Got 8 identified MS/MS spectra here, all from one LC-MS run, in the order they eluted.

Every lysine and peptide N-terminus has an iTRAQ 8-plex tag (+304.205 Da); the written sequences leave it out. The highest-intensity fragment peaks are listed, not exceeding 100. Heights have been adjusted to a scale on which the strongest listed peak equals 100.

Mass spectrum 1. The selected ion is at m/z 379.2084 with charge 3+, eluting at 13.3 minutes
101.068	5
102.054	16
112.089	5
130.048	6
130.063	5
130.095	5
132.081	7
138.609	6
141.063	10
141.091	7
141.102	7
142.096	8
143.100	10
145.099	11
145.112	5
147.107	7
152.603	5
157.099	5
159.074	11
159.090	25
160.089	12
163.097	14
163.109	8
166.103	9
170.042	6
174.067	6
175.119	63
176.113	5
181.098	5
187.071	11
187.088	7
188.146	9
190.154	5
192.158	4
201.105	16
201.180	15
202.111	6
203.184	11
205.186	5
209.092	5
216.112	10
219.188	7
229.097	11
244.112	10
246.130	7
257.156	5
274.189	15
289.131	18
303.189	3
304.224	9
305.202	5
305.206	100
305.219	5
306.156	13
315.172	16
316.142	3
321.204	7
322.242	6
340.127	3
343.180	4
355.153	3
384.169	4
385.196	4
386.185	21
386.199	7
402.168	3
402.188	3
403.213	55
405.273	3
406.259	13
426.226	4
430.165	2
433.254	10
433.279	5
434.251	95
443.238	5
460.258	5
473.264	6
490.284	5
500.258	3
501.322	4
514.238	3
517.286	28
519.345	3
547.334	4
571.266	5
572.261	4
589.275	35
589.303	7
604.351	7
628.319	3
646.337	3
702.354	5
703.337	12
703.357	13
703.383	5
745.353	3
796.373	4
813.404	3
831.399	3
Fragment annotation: 175.12 is y1 | 306.16 is y2 | 403.21 is y3 | 202.11 is y3 2+ | 589.28 is y5 | 702.35 is y6 | 434.25 is b1 | 547.33 is b2 | 604.35 is b3 | 289.13 is y2-NH3 | 385.20 is y3-H2O | 386.19 is y3-NH3 | 514.24 is y4-H2O | 571.27 is y5-H2O | 572.26 is y5-NH3 | 406.26 is a1 | 519.35 is a2 | 102.05 is imm. E
Candidate: EIGEPMR (confidence 90%)
Chemical formula: C41[13C]7H82N13[15N]O15S

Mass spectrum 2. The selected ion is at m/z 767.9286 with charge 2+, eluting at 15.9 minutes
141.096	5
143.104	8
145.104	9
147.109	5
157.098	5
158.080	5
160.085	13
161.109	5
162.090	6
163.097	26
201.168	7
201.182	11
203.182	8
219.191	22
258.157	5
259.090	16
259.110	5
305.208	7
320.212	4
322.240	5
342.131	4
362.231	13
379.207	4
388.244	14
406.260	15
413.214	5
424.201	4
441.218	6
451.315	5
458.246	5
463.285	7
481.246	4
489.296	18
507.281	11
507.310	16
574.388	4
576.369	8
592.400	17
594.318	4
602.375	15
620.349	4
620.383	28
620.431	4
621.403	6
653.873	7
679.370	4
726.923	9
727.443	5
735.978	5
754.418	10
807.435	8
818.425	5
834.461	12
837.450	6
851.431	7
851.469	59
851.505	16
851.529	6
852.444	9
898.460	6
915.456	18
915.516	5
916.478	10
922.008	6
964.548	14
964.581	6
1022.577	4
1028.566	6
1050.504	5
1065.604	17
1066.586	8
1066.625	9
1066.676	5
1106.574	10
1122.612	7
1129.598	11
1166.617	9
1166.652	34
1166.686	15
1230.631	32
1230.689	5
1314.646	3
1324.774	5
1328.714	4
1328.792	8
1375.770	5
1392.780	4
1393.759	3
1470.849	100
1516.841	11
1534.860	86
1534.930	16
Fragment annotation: 818.43 is y8 | 915.46 is y9 | 458.25 is y9 2+ | 1028.57 is y10 | 1129.60 is y11 | 406.26 is b1 | 507.31 is b2 | 620.38 is b3 | 258.16 is y2-CH4SO | 754.42 is y8-CH4SO | 851.47 is y9-CH4SO | 898.46 is y9-NH3 | 1065.60 is y11-CH4SO | 489.30 is b2-H2O | 602.38 is b3-H2O | 592.40 is a3 | 1534.86 is p
Candidate: TTLPPTGAGLM[Oxidation]R (confidence 90%)
Chemical formula: C59[13C]7H115N18[15N]O20S

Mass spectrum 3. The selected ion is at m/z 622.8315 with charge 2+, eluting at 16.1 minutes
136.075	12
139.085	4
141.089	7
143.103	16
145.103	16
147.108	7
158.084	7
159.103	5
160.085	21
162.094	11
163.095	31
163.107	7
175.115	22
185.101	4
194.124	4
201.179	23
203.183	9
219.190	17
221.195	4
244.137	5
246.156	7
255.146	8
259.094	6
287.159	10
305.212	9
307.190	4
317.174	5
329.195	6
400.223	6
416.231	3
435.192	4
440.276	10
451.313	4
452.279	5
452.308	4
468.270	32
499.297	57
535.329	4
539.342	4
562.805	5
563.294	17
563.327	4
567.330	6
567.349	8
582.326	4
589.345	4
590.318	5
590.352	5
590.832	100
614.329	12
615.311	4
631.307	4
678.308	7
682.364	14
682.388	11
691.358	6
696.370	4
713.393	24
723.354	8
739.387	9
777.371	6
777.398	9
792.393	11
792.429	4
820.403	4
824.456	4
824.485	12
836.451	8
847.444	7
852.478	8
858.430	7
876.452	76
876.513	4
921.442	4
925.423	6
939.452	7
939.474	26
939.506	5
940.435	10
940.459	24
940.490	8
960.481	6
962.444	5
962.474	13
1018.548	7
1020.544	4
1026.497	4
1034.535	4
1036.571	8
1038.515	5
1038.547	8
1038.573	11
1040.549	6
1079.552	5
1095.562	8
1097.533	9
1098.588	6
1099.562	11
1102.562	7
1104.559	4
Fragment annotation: 175.12 is y1 | 246.16 is y2 | 563.29 is y5 | 777.40 is y7 | 468.27 is b1 | 567.35 is b2 | 682.36 is b3 | 739.39 is b4 | 852.48 is b5 | 499.30 is y5-CH4SO | 713.39 is y7-CH4SO | 440.28 is a1 | 539.34 is a2 | 590.83 is p-CH4SO 2+ | 614.33 is p-NH3 2+ | 136.08 is imm. Y | 305.21 is cleaved tag
Candidate: YVDGIM[Oxidation]AR (confidence 99%)
Chemical formula: C47[13C]7H89N14[15N]O16S

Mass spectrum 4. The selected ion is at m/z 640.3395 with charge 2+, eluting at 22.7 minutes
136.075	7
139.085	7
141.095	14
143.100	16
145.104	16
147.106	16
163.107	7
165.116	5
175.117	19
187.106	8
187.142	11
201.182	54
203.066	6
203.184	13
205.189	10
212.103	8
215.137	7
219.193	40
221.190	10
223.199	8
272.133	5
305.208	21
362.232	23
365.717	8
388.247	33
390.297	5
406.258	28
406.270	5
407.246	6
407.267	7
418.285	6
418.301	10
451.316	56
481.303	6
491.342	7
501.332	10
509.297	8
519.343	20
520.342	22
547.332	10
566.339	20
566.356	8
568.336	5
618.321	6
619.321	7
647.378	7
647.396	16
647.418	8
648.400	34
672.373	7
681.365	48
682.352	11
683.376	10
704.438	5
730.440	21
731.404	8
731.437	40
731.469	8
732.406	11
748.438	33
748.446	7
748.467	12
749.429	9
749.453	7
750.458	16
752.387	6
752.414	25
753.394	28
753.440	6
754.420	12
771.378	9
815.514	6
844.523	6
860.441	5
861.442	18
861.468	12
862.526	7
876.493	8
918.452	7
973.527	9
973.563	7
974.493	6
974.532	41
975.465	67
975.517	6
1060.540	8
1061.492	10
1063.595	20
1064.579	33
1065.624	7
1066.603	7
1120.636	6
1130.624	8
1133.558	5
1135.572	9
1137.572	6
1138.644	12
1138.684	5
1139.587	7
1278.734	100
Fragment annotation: 175.12 is y1 | 771.38 is y6 | 918.45 is y7 | 362.23 is b1 | 509.30 is b2 | 672.37 is b3 | 481.30 is a2 | 136.08 is imm. Y
Candidate: GFYFGTQR (confidence 90%)
Chemical formula: C53[13C]7H86N15[15N]O15

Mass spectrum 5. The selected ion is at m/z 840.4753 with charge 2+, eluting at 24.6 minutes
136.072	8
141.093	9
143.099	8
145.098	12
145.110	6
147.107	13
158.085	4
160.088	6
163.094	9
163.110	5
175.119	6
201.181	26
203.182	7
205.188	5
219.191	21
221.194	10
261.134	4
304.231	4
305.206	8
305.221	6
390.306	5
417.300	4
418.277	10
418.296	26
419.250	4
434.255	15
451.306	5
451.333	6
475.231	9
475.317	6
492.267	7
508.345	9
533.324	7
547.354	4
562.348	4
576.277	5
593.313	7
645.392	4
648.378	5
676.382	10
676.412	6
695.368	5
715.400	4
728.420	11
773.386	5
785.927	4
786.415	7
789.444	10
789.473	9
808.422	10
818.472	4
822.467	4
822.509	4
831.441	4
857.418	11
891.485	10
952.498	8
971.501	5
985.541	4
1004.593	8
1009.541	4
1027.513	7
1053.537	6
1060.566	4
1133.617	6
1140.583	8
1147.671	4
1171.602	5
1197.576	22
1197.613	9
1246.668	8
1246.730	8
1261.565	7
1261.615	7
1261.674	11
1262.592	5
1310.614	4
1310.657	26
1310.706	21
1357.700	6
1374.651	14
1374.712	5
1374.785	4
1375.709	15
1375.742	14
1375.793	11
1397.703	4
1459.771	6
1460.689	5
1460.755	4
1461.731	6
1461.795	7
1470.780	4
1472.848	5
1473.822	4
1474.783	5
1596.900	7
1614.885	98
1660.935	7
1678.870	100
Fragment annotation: 508.35 is y2 | 728.42 is y4 | 891.49 is y5 | 1133.62 is y7 | 434.26 is b1 | 676.38 is b3 | 789.47 is b4 | 1009.54 is b6 | 648.38 is a3
Candidate: EIEIYGYGK (confidence 90%)
Chemical formula: C64[13C]14H122N16[15N]2O22

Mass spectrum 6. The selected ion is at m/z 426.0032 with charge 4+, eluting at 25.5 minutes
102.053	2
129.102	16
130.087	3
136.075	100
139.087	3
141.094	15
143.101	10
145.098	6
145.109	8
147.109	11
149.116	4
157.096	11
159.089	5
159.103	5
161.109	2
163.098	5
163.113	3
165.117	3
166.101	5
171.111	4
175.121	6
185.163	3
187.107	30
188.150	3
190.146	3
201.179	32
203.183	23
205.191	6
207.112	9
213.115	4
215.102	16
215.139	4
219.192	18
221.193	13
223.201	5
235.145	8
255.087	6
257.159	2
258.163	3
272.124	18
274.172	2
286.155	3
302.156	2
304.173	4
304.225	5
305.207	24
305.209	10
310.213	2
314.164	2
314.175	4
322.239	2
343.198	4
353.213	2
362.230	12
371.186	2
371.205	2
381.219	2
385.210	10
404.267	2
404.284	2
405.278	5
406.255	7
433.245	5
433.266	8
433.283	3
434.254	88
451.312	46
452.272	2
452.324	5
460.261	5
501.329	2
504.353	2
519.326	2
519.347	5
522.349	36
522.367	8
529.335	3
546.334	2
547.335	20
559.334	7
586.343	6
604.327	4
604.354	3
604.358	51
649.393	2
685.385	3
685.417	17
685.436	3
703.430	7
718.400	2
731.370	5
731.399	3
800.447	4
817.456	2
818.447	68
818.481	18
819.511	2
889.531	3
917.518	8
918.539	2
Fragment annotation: 451.31 is y1 | 522.35 is y2 | 685.42 is y3 | 434.25 is b1 | 547.34 is b2 | 604.36 is b3 | 703.43 is b4 | 818.45 is b5 | 917.52 is b6 | 529.34 is b2-H2O | 586.34 is b3-H2O | 800.45 is b5-H2O | 406.26 is a1 | 519.35 is a2 | 129.10 is int GV-CO | 157.10 is int GV | 171.11 is int LG | 187.11 is int VD-CO | 215.10 is int VD | 272.12 is int GVD | 433.25 is int VVYA | 102.05 is imm. E | 136.08 is imm. Y | 305.21 is cleaved tag
Candidate: ELGVDVVYAK (confidence 99%)
Chemical formula: C64[13C]14H129N17[15N]2O22

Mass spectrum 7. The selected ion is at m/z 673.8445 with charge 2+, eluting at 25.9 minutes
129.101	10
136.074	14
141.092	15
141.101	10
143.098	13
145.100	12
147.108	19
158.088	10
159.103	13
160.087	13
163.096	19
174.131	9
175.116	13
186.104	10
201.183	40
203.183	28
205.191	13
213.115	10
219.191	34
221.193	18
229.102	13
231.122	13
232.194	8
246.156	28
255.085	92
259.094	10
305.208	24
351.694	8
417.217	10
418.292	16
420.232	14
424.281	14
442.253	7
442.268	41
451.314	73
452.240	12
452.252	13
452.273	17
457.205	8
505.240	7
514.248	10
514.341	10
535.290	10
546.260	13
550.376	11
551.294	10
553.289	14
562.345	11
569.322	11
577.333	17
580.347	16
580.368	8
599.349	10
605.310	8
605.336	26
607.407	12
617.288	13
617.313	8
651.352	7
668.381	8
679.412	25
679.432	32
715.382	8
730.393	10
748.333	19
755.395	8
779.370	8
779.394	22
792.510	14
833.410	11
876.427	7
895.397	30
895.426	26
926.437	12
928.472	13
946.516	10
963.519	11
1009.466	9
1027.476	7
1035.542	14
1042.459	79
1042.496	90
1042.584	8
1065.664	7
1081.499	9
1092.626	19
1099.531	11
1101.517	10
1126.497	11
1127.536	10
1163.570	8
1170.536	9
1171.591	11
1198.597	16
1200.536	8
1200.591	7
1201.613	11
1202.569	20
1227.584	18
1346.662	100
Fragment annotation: 175.12 is y1 | 246.16 is y2 | 546.26 is y5 | 617.29 is y6 | 748.33 is y7 | 895.40 is y8 | 452.27 is b1 | 599.35 is b2 | 730.39 is b3 | 1101.52 is b7 | 158.09 is y1-NH3 | 424.28 is a1 | 1346.66 is p | 305.21 is cleaved tag
Candidate: FFMAGNEAR (confidence 90%)
Chemical formula: C53[13C]7H91N16[15N]O16S

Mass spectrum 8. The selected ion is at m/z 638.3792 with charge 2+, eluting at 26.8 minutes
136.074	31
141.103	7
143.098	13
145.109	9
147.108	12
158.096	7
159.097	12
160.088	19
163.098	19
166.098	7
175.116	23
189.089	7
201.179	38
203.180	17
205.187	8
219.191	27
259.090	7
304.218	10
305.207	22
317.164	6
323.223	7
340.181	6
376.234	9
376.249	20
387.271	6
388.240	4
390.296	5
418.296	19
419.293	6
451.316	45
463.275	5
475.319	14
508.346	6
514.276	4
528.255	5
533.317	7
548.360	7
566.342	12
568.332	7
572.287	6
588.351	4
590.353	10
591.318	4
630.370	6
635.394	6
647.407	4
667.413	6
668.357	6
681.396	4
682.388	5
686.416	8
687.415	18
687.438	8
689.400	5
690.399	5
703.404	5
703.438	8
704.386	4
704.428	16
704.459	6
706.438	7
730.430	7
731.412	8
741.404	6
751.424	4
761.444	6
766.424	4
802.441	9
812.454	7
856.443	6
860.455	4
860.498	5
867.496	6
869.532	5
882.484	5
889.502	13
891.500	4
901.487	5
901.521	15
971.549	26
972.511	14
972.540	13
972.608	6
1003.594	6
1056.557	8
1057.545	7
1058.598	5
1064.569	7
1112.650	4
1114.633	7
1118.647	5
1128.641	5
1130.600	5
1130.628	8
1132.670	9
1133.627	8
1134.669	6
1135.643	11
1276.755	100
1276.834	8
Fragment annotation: 175.12 is y1 | 387.27 is y3 | 686.42 is y6 | 376.25 is b1 | 475.32 is b2 | 590.35 is b3 | 689.40 is b4 | 889.50 is b6
Candidate: AVDVAEIVR (confidence 90%)
Chemical formula: C49[13C]7H98N15[15N]O17

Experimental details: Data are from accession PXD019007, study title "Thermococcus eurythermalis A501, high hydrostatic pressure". Biological source: Thermococcus eurythermalis. Quantitative proteomics of the hyperthermophilic, piezophilic archaeon Thermococcus eurythermalis A501 under extreme stresses, here high hydrostatic pressure. Cells grown at 40 MPa (at 85°C and 95°C) were compared with the optimal condition (85°C, pH 7, 2.3% NaCl, 10 MPa), using quadruplicate cultures and 8-plex iTRAQ labelling. Recorded for this sample: strain: A501; material: cells; medium: Thermococcales rich medium; genome: CP008887-CP008888. Digestion of the proteins employed trypsin. For these measurements the instrument was TripleTOF 5600.